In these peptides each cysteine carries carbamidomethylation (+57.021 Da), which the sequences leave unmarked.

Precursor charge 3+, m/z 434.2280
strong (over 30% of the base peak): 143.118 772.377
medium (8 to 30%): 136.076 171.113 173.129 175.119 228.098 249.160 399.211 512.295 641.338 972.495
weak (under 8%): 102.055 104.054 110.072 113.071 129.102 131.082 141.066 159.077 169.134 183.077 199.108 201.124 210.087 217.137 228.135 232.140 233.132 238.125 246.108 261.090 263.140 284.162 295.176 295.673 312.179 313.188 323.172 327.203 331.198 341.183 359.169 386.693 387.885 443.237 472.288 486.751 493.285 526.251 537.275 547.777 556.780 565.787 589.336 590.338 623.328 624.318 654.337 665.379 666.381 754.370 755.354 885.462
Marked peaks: E immonium (102.06), M immonium (104.05), H immonium (110.07), int. GT-CO (131.08), int. GT-H2O (141.07), a2 (143.12), int. GT (159.08), b2 (171.11), int. SI-CO (173.13), y1 (175.12), int. SI (201.12), int. GTS-H2O (228.10), b3 (228.14), int. GTS (246.11), int. ME (261.09), y2 (312.18), y6++ (386.69), y3 (399.21), y7++ (443.24), y8++ (486.75), y4 (512.30), y9++ (537.28), y10-H2O++ (556.78), y10++ (565.79), y5-H2O (623.33), y5 (641.34), y6-H2O (754.37), y6-NH3 (755.35), y6 (772.38), y7 (885.46), y8 (972.50)
Best hit: GIGTSIMEISHR (very high)
PTMs: none
Elemental formula: C54H93N17O18S
Matched intensity: 77%
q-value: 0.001
Source protein: Phosphoserine aminotransferase (serC, Q7N6D6)
Species: Photorhabdus laumondii
Precursor neutral mass: 1299.662 Da
Specificity: one end was not made by the enzyme

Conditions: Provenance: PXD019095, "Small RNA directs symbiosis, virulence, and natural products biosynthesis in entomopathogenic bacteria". Source organism: Photorhabdus laumondii. Protein digestion was performed with trypsin. Instrument of acquisition: Q Exactive.